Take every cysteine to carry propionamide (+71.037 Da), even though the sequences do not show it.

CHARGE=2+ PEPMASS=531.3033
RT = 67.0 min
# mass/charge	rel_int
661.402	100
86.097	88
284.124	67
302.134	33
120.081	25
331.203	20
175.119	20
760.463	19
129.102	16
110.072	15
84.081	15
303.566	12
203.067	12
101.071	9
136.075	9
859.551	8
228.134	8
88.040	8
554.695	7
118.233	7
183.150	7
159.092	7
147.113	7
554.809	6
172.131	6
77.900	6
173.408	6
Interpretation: DSVVPYLLR (confidence 99%)
Modifications: none; Error: +0.3 ppm; Intensity explained: 71%; Backbone bonds with an ion: 4 of 8; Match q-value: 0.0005; Precursor neutral mass: 1060.592 Da; Order not shown by the fragments: D1-S2, P5-L8
What each peak is: 86.097 = immonium L/I, 88.040 = a1+, 136.075 = immonium Y, 175.119 = y1+, 203.067 = b2+, 284.124 = b3-H2O+, 302.134 = b3+, 331.203 = y5++, 661.402 = y5+, 760.463 = y6+, 859.551 = y7+

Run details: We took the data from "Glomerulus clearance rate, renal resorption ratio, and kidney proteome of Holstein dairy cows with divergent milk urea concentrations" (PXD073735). This one is from Bos taurus. Sample conditions: strain: German Holstein; material: kidney cortex and medulla; medium: total mixed ration, 15% crude protein. Enzyme: trypsin. Measured on Q Exactive HF.